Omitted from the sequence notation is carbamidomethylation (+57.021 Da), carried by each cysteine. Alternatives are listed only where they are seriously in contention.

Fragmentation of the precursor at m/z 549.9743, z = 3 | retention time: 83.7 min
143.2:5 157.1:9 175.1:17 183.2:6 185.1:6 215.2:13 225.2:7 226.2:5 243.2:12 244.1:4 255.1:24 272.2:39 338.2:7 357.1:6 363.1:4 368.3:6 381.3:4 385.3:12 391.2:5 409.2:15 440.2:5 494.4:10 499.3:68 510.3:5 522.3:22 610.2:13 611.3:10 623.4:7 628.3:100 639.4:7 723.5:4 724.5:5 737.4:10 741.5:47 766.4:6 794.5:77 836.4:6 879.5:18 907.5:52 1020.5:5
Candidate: ALSHITGGGLLENLPR (99%)
Modified residues: none
Elemental formula: C72H122N22O22
Theoretical neutral mass: 1646.9104 Da
Precursor error: -5.7 ppm
Protein match: ATP-grasp domain-containing protein (AB1Y20_020128, A0AB34JWF2)
Position in protein: 902-917
Order not shown by the fragments: A1-L2, S3-H4, L14-P15
Annotation:
143.2 5 ?
157.1 9 a2+ or y1-H2O+
175.1 17 y1+
183.2 6 ?
185.1 6 b2+
215.2 13 ?
225.2 7 ?
226.2 5 ?
243.2 12 ?
244.1 4 ?
255.1 24 y2-NH3+
272.2 39 y2+ or b3+
338.2 7 ?
357.1 6 ?
363.1 4 ?
368.3 6 y3-NH3+
381.3 4 a4+
385.3 12 y3+
391.2 5 b4-H2O+
409.2 15 b4+
440.2 5 ?
494.4 10 a5+
499.3 68 y4+
510.3 5 ?
522.3 22 b5+
610.2 13 ?
611.3 10 ?
623.4 7 b6+
628.3 100 y5+
639.4 7 ?
723.5 4 ?
724.5 5 ?
737.4 10 b8+ or b15++
741.5 47 y6+
766.4 6 ?
794.5 77 b9+
836.4 6 ?
879.5 18 a10+
907.5 52 b10+
1020.5 5 b11+

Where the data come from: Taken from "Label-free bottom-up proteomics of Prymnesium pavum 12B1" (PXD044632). Sample from Prymnesium parvum. Experimental condition: strain: 12B1; material: lyophilized cell pellet; extract: tryptic peptides (urea/SDS lysate). Digested with trypsin. Precursors were fragmented using HCD; instrument: Orbitrap Fusion. MS2 resolution: low (0.5 m/z tolerance).